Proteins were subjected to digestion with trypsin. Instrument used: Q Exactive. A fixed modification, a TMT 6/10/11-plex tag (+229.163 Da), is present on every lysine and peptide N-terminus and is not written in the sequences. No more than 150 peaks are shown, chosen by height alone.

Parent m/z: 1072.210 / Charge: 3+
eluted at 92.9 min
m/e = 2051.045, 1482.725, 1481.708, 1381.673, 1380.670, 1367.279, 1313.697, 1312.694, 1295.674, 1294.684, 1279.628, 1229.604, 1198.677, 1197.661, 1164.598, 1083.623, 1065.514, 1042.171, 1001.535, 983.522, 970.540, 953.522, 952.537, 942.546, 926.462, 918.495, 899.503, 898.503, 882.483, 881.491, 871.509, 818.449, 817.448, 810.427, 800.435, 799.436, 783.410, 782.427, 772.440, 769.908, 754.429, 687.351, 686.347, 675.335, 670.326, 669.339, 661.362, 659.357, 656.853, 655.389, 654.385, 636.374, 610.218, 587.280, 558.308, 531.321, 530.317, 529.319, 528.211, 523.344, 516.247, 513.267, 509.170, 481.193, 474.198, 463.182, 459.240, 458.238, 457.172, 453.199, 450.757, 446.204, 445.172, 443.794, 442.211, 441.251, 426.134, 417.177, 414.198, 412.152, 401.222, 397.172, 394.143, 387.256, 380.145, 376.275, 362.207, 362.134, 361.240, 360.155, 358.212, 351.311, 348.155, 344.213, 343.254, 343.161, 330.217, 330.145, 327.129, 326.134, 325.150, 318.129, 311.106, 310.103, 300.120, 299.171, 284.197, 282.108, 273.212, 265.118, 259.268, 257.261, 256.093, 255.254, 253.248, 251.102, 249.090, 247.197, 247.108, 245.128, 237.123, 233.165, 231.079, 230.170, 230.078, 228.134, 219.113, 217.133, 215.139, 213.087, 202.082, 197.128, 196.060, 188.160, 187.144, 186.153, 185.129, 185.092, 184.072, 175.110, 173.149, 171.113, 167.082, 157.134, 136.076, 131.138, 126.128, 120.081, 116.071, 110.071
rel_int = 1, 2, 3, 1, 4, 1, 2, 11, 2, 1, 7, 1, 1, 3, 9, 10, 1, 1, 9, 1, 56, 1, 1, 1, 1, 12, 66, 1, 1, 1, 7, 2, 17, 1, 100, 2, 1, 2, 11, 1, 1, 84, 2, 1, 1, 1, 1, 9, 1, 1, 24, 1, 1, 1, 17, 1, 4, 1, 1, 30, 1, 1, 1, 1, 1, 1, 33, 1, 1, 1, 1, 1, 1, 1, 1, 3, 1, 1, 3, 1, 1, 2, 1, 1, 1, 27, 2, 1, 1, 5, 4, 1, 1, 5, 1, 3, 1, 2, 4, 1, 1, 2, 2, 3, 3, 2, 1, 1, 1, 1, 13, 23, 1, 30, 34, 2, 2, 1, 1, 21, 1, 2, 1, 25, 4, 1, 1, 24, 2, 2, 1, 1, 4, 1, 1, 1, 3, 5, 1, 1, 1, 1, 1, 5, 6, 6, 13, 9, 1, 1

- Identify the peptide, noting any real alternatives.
  NDVELVAINDPFITTDYM(ox)TYMFK 99%

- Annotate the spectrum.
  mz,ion
800.435,b5
687.351,b4
899.503,b6
970.540,b7
459.240,b2
523.344,y2
376.275,y1
230.170,intact tag
217.133,internal-PF-CO
654.385,y3
245.128,internal-PF
558.308,b3
817.448,y4
126.128,reporter
918.495,y5
772.440,a5
1312.694,b10
1083.623,b8
1001.535,y6-CH4SO
1164.598,y7-CH4SO
659.357,a4
120.081,imm F
871.509,a6
1279.628,y8-CH4SO
136.076,imm Y
131.138,reporter
344.213,b1
157.134,internal-AI-CO
360.155,internal-DPF
185.092,internal-DP-CO
230.078,internal-ND
358.212,internal-PFI
530.317,a3
1380.670,y9-CH4SO
327.129,internal-NDP
414.198,internal-AIND
185.129,internal-AI
343.161,internal-IND
1481.708,y10-CH4SO
300.120,internal-TTD-H2O
1197.661,b9
215.139,internal-IT
213.087,internal-DP
318.129,internal-TTD
782.427,b5-H2O
1313.697,b10 iso1
799.436,y4-H2O
311.106,internal-YM(ox)
299.171,internal-AIN
249.090,internal-M(ox)T
362.207,internal-FIT
1295.674,b10-NH3
818.449,y4 iso1
412.152,internal-YM(ox)T
231.079,internal-M(ox)T-H2O
942.546,a7
670.326,b4-NH3
228.134,internal-IN
481.193,internal-TTDY
237.123,internal-TY-CO
655.389,y3 iso1
265.118,internal-TY
394.143,internal-YM(ox)T-H2O
1294.684,b10-H2O
675.335,internal-PFITTD
380.145,internal-TDY
783.410,b5-NH3
202.082,internal-ND-CO
197.128,internal-IT-H2O
1381.673,y9-CH4SO iso1
247.108,internal-TY-H2O
284.197,internal-LVA
362.134,internal-TDY-H2O
426.134,internal-DYM(ox)
953.522,b7-NH3
882.483,b6-NH3
531.321,a3 iso1
171.113,internal-VA
669.339,b4-H2O
187.144,internal-IT-CO
952.537,b7-H2O
881.491,b6-H2O
474.198,internal-NDPF
442.211,b2-NH3
636.374,y3-H2O